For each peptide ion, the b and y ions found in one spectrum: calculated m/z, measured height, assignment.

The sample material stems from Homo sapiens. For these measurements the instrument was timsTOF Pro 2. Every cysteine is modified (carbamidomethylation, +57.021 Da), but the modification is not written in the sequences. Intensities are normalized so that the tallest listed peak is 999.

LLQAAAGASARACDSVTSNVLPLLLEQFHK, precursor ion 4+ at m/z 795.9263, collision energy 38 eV
227.175, 681 = b2; 355.234, 422 = b3; 426.271, 463 = b4
497.308, 686 = b5; 559.299, 291 = y4; 562.827, 672 = y9++
568.345, 418 = b6; 619.369, 472 = y10++; 678.838, 327 = b14++
688.341, 795 = y5; 722.354, 236 = b15++; 783.436, 300 = b9
801.425, 431 = y6; 819.964, 223 = y14++; 914.509, 232 = y7
972.484, 477 = b20++; 1010.574, 363 = b11; 1027.594, 313 = y8
1029.026, 490 = b21++; 1050.543, 568 = y18++; 1124.646, 999 = y9
1237.730, 150 = y10; 1356.669, 454 = b14

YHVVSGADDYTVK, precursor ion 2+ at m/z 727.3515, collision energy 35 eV
301.130, 921 = b2; 347.229, 999 = y3; 400.198, 788 = b3
499.266, 398 = b4; 510.292, 453 = y4; 586.298, 468 = b5
643.320, 523 = b6; 714.357, 991 = b7; 740.346, 328 = y6
829.384, 437 = b8; 868.405, 640 = y8; 944.411, 484 = b9
955.437, 749 = y9; 1054.505, 601 = y10; 1107.474, 359 = b10
1153.573, 695 = y11; 1208.522, 507 = b11

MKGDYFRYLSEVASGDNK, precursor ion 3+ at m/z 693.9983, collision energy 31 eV
432.191, 464 = b4; 433.204, 336 = y4; 520.236, 527 = y5
531.247, 624 = b8++; 587.789, 507 = b9++; 591.273, 195 = y6
595.254, 386 = b5; 631.305, 574 = b10++; 690.342, 297 = y7
695.827, 453 = b11++; 743.370, 425 = y13++; 745.361, 355 = b12++
824.902, 542 = y14++; 852.906, 421 = b15++; 906.416, 433 = y9
910.420, 546 = b16++; 910.926, 999 = y16++; 974.974, 140 = y17++
1061.487, 98 = b8; 1261.603, 176 = b10; 1560.752, 359 = b13